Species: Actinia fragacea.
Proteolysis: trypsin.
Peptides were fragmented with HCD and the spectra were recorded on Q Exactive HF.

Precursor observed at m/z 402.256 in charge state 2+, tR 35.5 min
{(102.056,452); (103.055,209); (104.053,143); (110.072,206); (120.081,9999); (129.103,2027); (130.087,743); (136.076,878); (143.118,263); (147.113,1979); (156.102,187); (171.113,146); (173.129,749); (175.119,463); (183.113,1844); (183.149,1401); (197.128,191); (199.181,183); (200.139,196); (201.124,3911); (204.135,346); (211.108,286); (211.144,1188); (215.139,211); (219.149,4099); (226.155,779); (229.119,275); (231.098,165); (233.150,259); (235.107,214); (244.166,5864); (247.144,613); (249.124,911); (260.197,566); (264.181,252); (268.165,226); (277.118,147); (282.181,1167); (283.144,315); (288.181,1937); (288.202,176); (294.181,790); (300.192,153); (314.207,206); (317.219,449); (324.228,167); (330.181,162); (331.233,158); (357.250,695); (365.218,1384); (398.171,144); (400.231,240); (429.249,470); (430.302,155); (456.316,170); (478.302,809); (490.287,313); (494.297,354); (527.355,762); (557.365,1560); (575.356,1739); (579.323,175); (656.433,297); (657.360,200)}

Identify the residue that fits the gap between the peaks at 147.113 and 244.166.
The separation is 97.053, consistent with proline (P) at residue mass 97.053.

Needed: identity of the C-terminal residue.
Lysine (K)

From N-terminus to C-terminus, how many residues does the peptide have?
7 residues.

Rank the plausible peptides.
FVTVIPK (confident)

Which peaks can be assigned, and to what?
ion	m/z
imm F	120.08
y2	244.17
a2	219.15
internal VT	201.12
y1-18	129.10
y1	147.11
internal VT-18	183.11
y5	557.37
internal IP-28	183.15
internal IP	211.14
internal VTV-18	282.18
y2-18	226.16
internal VT-28	173.13
y1-17	130.09
y3	357.25
b2	247.14
b4-18	429.25
y6	656.43
internal TVI	314.21
y4	456.32
b3-18	330.18
internal VTV	300.19

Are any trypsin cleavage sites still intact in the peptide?
No.

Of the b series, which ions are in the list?
b2.